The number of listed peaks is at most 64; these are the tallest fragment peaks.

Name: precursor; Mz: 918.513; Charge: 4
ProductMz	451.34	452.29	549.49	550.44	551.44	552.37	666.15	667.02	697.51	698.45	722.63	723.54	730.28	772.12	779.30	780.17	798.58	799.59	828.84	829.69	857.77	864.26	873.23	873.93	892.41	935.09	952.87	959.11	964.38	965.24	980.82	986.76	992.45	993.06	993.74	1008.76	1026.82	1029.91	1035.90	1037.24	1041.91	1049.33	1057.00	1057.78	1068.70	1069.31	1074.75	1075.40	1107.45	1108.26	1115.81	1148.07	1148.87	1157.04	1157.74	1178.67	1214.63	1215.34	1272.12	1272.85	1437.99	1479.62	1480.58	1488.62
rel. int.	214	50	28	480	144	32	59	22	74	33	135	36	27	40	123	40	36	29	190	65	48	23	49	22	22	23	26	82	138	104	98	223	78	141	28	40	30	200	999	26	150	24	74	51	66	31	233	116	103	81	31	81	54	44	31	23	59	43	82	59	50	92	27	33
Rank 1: NIILEEGK[+304.2071]EILVGDVGQTVDDPYATFVK[+304.2071] (99%)
Molecular formula: C154[13C]14H270N34[15N]4O52
Matched intensity: 35%
Backbone bonds with an ion: 11 of 27
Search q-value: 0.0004
Protein's organism: Homo sapiens
Peak labels: y1 (451.34) | y2 (550.44) | y3 (697.51) | y4 (798.58) | y16^2 (1008.76) | b10^2 (722.63) | b11^2 (779.30) | b12^2 (828.84) | b15^2 (964.38) | b16^2 (993.06) | b18^2 (1107.45) | b21^2 (1272.12) | b19-18^2 or b19-17^2 (1148.07) | y1 isotope (452.29) | y2 isotope (551.44) | y3 isotope (698.45)

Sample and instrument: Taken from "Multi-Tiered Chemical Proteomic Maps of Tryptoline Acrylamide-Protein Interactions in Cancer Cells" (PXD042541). Species sampled: Homo sapiens. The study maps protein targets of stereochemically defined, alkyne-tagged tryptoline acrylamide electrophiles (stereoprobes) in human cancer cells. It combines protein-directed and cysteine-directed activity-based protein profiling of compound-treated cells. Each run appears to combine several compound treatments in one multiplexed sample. Experimental condition: strain: Ramos; material: cells. Peptides were generated by digestion with trypsin. Fragment ions were generated by CID. Fragment masses are of low resolution, good to about 0.5 m/z.